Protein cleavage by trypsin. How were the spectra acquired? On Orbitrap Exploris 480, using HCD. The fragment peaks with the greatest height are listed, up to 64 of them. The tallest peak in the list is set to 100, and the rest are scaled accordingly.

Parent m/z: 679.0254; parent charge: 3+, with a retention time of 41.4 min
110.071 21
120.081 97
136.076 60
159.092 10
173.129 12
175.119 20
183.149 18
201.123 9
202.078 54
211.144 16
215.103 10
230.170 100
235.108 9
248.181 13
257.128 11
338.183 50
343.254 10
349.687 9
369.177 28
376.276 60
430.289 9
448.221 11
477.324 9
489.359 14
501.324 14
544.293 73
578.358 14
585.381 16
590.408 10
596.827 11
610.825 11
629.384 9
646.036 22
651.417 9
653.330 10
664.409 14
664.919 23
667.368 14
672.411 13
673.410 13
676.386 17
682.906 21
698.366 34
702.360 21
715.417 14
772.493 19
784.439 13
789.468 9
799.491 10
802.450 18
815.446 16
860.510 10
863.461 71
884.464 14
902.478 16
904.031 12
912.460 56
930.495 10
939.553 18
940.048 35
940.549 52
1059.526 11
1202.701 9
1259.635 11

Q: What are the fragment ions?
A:
* 175.12 = y1 +R
* 338.18 = y2 +Y
* 653.33 = y5 +TVD
* 863.46 = y7 +PL
* 544.29 = b3 +[+229.1629]-EAN
* 698.37 = b5 +PG
* 912.46 = b7 +VD
* 1059.53 = b8 +F
* 884.46 = a7
* 369.18 = PGVD internal
* 120.08 = Imm-F
* 136.08 = Imm-Y
* 230.17 = intact tag

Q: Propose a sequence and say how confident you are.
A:
#1 [+229.1629]-EANPGVDFLPLTVDYR | secure

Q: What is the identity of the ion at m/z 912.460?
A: The annotation at m/z 912.460 is b7, which stands for the first 7 residues (EANPGVD), charge 1+.